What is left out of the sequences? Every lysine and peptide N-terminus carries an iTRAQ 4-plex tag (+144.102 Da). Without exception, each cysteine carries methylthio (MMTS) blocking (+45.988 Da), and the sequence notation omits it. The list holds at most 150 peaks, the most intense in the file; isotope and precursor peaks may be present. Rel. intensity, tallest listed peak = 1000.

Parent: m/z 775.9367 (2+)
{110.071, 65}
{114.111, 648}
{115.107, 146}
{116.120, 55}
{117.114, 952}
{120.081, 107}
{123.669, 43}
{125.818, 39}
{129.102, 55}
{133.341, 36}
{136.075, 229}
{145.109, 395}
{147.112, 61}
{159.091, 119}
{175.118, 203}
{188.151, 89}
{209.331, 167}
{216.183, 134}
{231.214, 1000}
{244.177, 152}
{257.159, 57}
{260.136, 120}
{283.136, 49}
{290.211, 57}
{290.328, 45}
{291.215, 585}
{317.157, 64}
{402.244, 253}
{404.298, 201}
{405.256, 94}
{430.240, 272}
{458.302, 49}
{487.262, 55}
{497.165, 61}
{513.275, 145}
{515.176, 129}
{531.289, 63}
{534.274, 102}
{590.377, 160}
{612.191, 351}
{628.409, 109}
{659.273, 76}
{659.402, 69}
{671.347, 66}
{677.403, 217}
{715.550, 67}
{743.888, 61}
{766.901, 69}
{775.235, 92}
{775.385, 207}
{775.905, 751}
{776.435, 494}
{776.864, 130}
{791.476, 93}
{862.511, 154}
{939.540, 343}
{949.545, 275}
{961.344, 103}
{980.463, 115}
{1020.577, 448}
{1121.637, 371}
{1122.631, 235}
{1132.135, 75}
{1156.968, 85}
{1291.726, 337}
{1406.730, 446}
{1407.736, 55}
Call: DGLTASAYGIIAVR
How sure: confident
Close rivals: none found
PTMs: only the fixed ones; Calculated mass: 1549.8586 Da; Precursor mass error: +0.2 ppm; Matched intensity: 45%; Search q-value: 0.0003; Precursor neutral mass: 1549.859 Da; Stretches of unproven order: I11-V13
Fragment matches: 114.11 [reporter], 115.11 [reporter], 116.12 [reporter], 117.11 [reporter], 136.08 [imm(Y)], 145.11 [cleaved tag], 175.12 [y1], 257.16 [y2-NH3], 260.14 [b1], 317.16 [b2], 402.24 [a3], 430.24 [b3], 458.30 [y4], 513.28 [b4-H2O], 531.29 [b4], 628.41 [y6], 671.35 [b6-H2O], 791.48 [y7], 862.51 [y8], 949.55 [y9], 980.46 [b9], 1020.58 [y10], 1121.64 [y11], 1122.63 [y11 isotope], 1291.73 [y13]

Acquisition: The study's record names Triticum aestivum and Triticum turgidum subsp. durum. Amylase/trypsin inhibitors (ATIs) were silenced in common wheat (Bobwhite, by RNAi) and durum wheat (Svevo, by CRISPR-Cas9 editing), and controls and silenced lines were compared by several LC-MS/MS quantitation approaches. In this iTRAQ dataset each durum or common wheat repetition combined the control cultivar (two channels) and one silenced line (two channels) in a 4-plex, fractionated into 12 high-pH fractions. Experimental condition: material: wholemeal flour (grain); extract: total extractable protein (50% 1-propanol, Tris-HCl, DTT), tryptic peptides; itraq mix: control cultivar (114, 116) and ATI-silenced line (115, 117). The enzyme used for digestion was trypsin. For these measurements the instrument was Q Exactive HF.